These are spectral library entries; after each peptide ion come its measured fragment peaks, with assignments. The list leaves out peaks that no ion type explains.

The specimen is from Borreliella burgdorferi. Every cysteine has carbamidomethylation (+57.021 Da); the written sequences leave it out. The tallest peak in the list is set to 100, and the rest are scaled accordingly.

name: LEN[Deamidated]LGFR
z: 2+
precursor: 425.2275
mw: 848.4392
peaks:
  86.097: 100.0  # imm(L/I)
  607.321: 73.7  # y5
  492.294: 47.9  # y4
  736.364: 46.1  # y6
  215.139: 41.6  # a2
  175.119: 14.5  # y1
  243.135: 12.1  # b2
  102.055: 10.3  # imm(E)
  120.081: 10.0  # imm(F)
  305.162: 9.0  # y2-NH3
  718.353: 8.4  # y6-H2O
  322.188: 7.7  # y2
  286.140: 4.2  # internal-N[Deamidated]LG
  84.045: 3.2  # imm(E-H2O)
  590.297: 3.1  # y5-NH3
  158.093: 2.7  # y1-NH3
  201.124: 2.1  # internal-N[Deamidated]L-CO
  112.087: 1.4  # imm(R-NH3)
  475.268: 1.4  # y4-NH3
  229.119: 1.2  # internal-N[Deamidated]L
Estimated confidence: fairly high, 95%

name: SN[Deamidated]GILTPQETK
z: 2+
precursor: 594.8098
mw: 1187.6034
peaks:
  602.316: 100.0  # y5
  816.448: 70.5  # y7
  703.364: 57.9  # y6
  345.178: 52.2  # a4
  129.102: 36.3  # y1-H2O
  355.162: 28.1  # b4-H2O
  86.097: 26.0  # imm(L/I)
  260.088: 26.0  # b3
  327.167: 23.0  # internal-TPQ
  456.210: 15.4  # internal-TPQE
  147.113: 11.5  # y1
  798.437: 11.4  # y7-H2O
  373.172: 11.4  # b4
  203.066: 9.6  # b2
  986.553: 8.8  # y9
  309.156: 8.8  # internal-TPQ-H2O
  226.119: 8.6  # internal-PQ
  248.161: 8.3  # y2
  929.532: 8.0  # y8
  685.353: 7.4  # y6-H2O
  359.193: 7.4  # y3-H2O
  286.140: 7.3  # internal-N[Deamidated]GI
  377.204: 7.3  # y3
  569.294: 7.0  # b6-H2O
  468.246: 6.9  # b5-H2O
  584.306: 6.2  # y5-H2O
  130.086: 6.2  # y1-NH3
  102.055: 6.1  # imm(E)
  215.139: 5.5  # internal-LT
  505.263: 4.9  # y4
  242.077: 4.3  # b3-H2O
Estimated confidence: high, 99%

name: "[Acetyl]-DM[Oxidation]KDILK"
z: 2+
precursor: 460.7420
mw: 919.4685
peaks:
  129.102: 100.0  # y1-H2O
  86.096: 92.1  # imm(L/I)
  147.113: 72.1  # y1
  84.081: 64.6  # imm(K-NH3)
  130.086: 63.5  # y1-NH3
  428.743: 39.4  # precursor-CH4SO^2
  548.203: 31.9  # b4
  661.288: 29.9  # b5
  597.289: 22.6  # b5-CH4SO
  484.204: 18.0  # b4-CH4SO
  633.293: 11.4  # a5
  260.197: 10.9  # y2
  616.404: 9.4  # y5
  530.192: 8.2  # b4-H2O
  488.308: 7.6  # y4
  88.039: 7.0  # imm(D)
  373.282: 6.5  # y3
  369.177: 6.1  # b3-CH4SO
Estimated confidence: high, 99%